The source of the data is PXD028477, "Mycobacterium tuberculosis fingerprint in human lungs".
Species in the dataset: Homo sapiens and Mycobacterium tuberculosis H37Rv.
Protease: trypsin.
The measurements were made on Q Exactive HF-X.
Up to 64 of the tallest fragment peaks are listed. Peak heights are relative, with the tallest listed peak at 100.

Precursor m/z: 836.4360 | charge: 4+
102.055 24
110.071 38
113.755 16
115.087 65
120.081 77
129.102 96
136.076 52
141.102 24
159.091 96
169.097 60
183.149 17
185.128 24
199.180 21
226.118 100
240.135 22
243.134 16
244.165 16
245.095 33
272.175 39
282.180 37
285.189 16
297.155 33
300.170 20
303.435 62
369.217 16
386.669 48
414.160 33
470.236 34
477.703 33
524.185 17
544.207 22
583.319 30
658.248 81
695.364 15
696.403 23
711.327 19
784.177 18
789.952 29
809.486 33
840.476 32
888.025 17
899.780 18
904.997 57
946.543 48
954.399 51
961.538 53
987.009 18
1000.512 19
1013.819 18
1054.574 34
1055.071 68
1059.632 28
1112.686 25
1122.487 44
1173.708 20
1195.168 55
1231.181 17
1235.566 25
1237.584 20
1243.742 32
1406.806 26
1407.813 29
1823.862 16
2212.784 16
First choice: NPSDPM[+15.9949]PQAPALWIETTAYALLHLLLHEGK - 98%
Calculated mass: 3341.7118 Da
Mass error: +0.9 ppm
Matched intensity: 71%
Observed mass: 3341.715 Da
Peak annotations: 102.06: imm(E), 110.07: imm(H), 129.10: y1-H2O, 136.08: imm(Y), 141.10: internal AP-CO, 159.09: imm(W), 169.10: internal AP, 185.13: internal AL, 226.12: internal PQ, 240.14: internal APA, 243.13: internal IE, 245.10: internal PM[+15.9949], 272.18: internal LW-CO, 282.18: internal PAL, 297.16: internal PQA, 300.17: internal LW, 414.16: b4, 470.24: y4, 544.21: internal PSDPM[+15.9949], 583.32: y5, 658.25: b6, 696.40: y6, 789.95: y14(2+), 809.49: y7, 840.48: y15(2+), 905.00: y16(2+), 946.54: y8, 954.40: b9, 961.54: y17(2+), 1054.57: y18(2+), 1055.07: y18(2+) M+1, 1059.63: y9, 1122.49: b11, 1195.17: y21(2+), 1235.57: b12, 1243.74: y11, 1406.81: y12, 1407.81: y12 M+1